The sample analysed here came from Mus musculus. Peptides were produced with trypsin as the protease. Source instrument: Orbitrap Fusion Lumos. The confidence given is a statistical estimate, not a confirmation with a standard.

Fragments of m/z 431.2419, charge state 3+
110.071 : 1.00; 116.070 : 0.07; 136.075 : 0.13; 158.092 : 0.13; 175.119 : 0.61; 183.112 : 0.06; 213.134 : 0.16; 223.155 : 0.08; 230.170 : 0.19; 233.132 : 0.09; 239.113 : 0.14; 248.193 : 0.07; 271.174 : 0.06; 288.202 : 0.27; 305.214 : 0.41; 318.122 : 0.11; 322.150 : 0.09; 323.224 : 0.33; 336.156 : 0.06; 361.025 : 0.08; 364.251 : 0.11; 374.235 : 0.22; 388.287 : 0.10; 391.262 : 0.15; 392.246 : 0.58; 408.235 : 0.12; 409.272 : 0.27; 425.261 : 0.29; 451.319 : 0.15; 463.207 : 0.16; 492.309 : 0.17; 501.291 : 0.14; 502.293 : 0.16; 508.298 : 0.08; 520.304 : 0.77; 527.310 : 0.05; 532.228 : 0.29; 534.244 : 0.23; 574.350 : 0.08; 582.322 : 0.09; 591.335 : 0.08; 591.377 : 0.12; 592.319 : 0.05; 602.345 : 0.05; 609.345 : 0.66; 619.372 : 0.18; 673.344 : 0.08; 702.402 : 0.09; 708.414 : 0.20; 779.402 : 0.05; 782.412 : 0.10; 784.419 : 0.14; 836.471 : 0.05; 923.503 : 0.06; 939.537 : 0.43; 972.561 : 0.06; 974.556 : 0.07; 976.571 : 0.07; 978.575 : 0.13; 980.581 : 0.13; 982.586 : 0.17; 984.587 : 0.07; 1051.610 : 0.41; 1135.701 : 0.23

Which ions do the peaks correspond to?
- H immonium, 110.07
- b2, 520.30
- y5-64, 609.35
- y1, 175.12
- b1, 392.25
- cleaved tag, 305.21
- y3, 425.26
- y2, 288.20
- y6-64, 708.41
- b3, 619.37
- a2, 492.31
- y3^2, 213.13
- b2-18, 502.29
- int TH, 239.11
- y1-17, 158.09
- y3-17, 408.24
- a3, 591.38
- a1, 364.25
- y5, 673.34
- y4-18, 508.30
- y2-17, 271.17
- y7-64, 836.47
- b3-17, 602.35

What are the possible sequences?
[TMTpro]-SQVM[Oxidation]THLR (0.99)

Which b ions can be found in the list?
b1, b2 and b3.

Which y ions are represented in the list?
y1, y2, y3 and y5.

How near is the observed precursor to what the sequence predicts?
Calculated m/z 431.2419 implies an error of 0.0 ppm.

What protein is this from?
Amyloid-beta precursor protein (App, P12023), residues 528 to 535.